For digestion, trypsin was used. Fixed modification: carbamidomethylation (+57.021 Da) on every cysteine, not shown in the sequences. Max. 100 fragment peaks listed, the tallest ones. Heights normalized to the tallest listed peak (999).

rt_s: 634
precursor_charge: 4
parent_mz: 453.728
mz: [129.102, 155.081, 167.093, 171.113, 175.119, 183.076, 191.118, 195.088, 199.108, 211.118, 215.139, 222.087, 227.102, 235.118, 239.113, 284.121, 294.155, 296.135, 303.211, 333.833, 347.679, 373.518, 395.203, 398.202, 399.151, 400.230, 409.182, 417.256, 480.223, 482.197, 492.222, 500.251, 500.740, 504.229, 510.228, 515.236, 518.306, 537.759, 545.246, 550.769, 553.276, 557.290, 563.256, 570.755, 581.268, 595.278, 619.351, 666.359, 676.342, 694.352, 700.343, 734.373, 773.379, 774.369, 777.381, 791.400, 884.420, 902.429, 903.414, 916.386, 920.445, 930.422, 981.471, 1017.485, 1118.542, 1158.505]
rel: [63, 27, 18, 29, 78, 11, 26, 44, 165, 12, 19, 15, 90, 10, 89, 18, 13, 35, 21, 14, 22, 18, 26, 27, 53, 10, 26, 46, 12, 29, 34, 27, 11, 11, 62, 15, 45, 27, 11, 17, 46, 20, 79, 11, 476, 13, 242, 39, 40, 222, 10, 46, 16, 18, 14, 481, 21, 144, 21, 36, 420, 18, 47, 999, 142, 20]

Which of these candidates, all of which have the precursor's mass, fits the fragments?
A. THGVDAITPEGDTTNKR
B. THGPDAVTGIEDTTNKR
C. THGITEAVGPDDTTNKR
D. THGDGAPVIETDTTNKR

A fits best.

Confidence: confident, 99%
Explained peaks:
167.093 → internal HG-CO
171.113 → internal TP-CO
175.119 → y(1)
195.088 → internal HG
199.108 → internal TP
211.118 → a(2)
215.139 → internal IT
227.102 → internal PE
239.113 → b(2)
294.155 → internal HGV
296.135 → b(3)
303.211 → y(2)
347.679 → b(7) 2+
373.518 → y(10) 3+
395.203 → b(4)
398.202 → b(8) 2+
399.151 → internal PEGD
400.230 → y(3)-NH3
409.182 → internal HGVD
417.256 → y(3)
492.222 → b(5)-H2O
500.251 → y(9)-H2O 2+
500.740 → y(9)-NH3 2+
510.228 → b(5)
518.306 → y(4)
550.769 → y(10)-H2O 2+
553.276 → a(6)
563.256 → b(6)-H2O
581.268 → b(6)
619.351 → y(5)
666.359 → a(7)
676.342 → b(7)-H2O
694.352 → b(7)
700.343 → y(13)-H2O 2+
734.373 → y(6)
774.369 → y(7)-NH3
777.381 → b(8)-H2O
791.400 → y(7)
902.429 → y(8)-H2O
903.414 → y(8)-NH3
920.445 → y(8)
1017.485 → y(9)
1118.542 → y(10)